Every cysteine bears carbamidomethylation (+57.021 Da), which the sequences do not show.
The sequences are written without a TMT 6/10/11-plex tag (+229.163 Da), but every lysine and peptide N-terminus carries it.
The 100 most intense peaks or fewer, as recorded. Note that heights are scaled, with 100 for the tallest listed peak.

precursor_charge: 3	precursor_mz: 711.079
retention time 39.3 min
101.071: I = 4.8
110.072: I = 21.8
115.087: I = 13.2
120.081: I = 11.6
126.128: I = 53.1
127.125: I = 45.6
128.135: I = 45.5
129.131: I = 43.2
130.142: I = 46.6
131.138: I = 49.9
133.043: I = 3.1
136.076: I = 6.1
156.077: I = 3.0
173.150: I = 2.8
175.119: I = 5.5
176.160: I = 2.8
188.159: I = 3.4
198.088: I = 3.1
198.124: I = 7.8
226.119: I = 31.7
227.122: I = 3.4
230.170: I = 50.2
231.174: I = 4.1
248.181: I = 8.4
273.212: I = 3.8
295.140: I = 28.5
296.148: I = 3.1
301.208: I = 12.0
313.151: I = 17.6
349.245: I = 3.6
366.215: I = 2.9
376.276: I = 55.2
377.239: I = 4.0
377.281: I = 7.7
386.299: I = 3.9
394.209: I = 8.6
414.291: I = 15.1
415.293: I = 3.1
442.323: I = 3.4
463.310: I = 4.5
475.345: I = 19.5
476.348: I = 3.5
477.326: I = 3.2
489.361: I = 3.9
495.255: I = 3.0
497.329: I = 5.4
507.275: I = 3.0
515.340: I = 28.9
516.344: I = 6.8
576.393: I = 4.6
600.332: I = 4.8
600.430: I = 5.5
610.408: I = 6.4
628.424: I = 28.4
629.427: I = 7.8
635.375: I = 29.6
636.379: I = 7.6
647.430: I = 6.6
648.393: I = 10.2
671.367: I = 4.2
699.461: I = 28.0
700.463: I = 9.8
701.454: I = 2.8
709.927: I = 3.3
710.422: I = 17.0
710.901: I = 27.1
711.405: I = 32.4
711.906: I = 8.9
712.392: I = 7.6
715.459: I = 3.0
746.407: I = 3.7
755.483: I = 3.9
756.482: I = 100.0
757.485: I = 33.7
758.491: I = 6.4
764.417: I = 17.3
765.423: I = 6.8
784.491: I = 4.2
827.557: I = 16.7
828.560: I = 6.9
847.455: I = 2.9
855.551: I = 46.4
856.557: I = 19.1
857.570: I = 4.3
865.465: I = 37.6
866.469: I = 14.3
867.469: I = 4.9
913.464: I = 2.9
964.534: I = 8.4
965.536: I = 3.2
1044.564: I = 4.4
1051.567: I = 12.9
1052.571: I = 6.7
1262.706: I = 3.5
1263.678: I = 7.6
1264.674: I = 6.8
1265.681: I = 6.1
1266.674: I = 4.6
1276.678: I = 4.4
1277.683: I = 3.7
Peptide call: AITIAGVPQSVTECVK [firm]
Calculated monoisotopic mass: 2130.2124 Da; Explained intensity: 78%; Bonds covered: 14 of 15; Precursor neutral mass: 2130.215 Da
Peak identities:
* 101.071 = imm. Q
* 126.128 = reporter ion
* 127.125 = reporter ion
* 128.135 = reporter ion
* 129.131 = reporter ion
* 130.142 = reporter ion
* 131.138 = reporter ion
* 133.043 = imm. C(cam)
* 198.124 = internal PQ-CO
* 226.119 = internal PQ
* 227.122 = internal PQ iso1
* 230.170 = cleaved tag
* 231.174 = cleaved tag iso1
* 273.212 = a1
* 295.140 = internal PQS-H2O
* 301.208 = b1
* 313.151 = internal PQS
* 376.276 = y1
* 377.281 = y1 iso1
* 386.299 = a2
* 414.291 = b2
* 415.293 = b2 iso1
* 475.345 = y2
* 476.348 = y2 iso1
* 497.329 = b3-H2O
* 515.340 = b3
* 516.344 = b3 iso1
* 600.430 = a4
* 610.408 = b4-H2O
* 628.424 = b4
* 629.427 = b4 iso1
* 635.375 = y3
* 636.379 = y3 iso1
* 699.461 = b5
* 700.463 = b5 iso1
* 746.407 = y4-H2O
* 756.482 = b6
* 757.485 = b6 iso1
* 758.491 = b6 iso2
* 764.417 = y4
* 765.423 = y4 iso1
* 827.557 = a7
* 828.560 = a7 iso1
* 847.455 = y5-H2O
* 855.551 = b7
* 856.557 = b7 iso1
* 865.465 = y5
* 866.469 = y5 iso1
* 867.469 = y5 iso2
* 964.534 = y6
* 965.536 = y6 iso1
* 1051.567 = y7
* 1052.571 = y7 iso1
* 1276.678 = y9
* 1277.683 = y9 iso1

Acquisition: The sample comes from Homo sapiens. The sample: run type: fraction series; material: synovial tissue; mixed groups: rheumatoid arthritis pools and osteoarthritis pools; extract: high pH reversed-phase peptide fraction. Protein digestion was performed with trypsin. Setup: Q Exactive, HCD.